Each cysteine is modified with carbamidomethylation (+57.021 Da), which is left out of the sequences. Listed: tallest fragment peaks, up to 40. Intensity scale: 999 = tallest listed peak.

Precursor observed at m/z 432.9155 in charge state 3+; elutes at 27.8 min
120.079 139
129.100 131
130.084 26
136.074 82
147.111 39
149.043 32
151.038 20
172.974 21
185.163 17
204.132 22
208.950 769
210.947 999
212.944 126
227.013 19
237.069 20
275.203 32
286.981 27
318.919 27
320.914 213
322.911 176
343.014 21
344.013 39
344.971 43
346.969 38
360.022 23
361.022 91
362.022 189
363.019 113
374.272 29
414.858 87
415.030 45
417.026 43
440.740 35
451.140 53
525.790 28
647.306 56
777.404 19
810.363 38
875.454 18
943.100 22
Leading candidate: FVREDYLVKK, 0.90
Elemental formula: C61H97N15O16; Precursor error: +0.7 ppm; Matched intensity: 15%; Backbone bonds with an ion: 6 of 9; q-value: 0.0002; Precursor neutral mass: 1295.725 Da
Fragment assignments: 120.079 Imm-F, 129.100 y1-H2O, 130.084 y1-NH3, 136.074 Imm-Y, 147.111 y1, 275.203 y2, 374.272 y3, 525.790 y8++, 647.306 b5, 810.363 b6

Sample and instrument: The biological material was derived from Arabidopsis thaliana. Proteins were subjected to digestion with trypsin. The mass spectrometer used was Orbitrap Exploris 480, with HCD as the fragmentation method.